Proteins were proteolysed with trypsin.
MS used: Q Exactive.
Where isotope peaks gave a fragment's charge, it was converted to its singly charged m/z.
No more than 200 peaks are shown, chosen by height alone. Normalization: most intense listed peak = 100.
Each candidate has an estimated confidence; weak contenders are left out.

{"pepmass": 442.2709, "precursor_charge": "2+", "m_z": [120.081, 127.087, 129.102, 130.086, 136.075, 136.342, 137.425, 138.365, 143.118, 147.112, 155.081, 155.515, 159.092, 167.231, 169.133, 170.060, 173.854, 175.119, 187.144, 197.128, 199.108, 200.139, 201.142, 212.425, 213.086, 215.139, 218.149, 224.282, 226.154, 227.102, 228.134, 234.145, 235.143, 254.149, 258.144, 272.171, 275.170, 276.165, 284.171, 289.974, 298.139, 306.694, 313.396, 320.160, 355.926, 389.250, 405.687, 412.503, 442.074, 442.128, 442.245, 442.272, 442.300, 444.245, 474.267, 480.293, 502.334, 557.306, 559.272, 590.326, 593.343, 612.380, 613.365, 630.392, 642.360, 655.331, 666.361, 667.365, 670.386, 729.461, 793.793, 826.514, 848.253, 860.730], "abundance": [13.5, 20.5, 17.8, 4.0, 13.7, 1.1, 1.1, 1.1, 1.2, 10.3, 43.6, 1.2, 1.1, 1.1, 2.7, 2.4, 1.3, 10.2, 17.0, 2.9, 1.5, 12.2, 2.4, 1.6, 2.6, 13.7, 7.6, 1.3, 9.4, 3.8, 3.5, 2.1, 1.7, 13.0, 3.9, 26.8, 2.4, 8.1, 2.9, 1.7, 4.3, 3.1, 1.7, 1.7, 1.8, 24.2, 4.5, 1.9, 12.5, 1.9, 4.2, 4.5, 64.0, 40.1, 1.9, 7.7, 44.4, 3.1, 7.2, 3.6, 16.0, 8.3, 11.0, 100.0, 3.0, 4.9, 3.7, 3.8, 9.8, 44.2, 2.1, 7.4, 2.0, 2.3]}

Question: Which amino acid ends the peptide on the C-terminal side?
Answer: Arginine (R)

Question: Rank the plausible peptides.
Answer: GPVQILTR [very high]

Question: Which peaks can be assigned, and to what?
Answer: 630.392 y5 | 502.334 y4 | 729.461 y6 | 155.081 b2 | 389.250 y3 | 127.087 a2 | 187.144 internal-LT-CO | 215.139 internal-LT | 254.149 b3 | 200.139 internal-VQ-CO | 613.365 y5-NH3 | 175.119 y1 | 226.154 a3 | 612.380 y5-H2O | 276.165 y2 | 826.514 y7 | 442.272 p^2 | 228.134 internal-VQ | 306.694 y5-H2O^2 | 197.128 internal-PV | 169.133 internal-PV-CO | 201.142 internal-VQ-CO+i

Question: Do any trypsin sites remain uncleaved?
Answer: No, none.

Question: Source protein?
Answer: DNA-directed RNA polymerase II subunit 2 (NRPB2, P38420), residues 1070 to 1077 (not unique: other genes encoding it, 1).

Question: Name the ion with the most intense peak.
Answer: That peak, m/z 630.392, is y5: the last 5 residues (QILTR), charge 1+.

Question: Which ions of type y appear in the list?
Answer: y1, y2, y3, y4, y5, y6 and y7.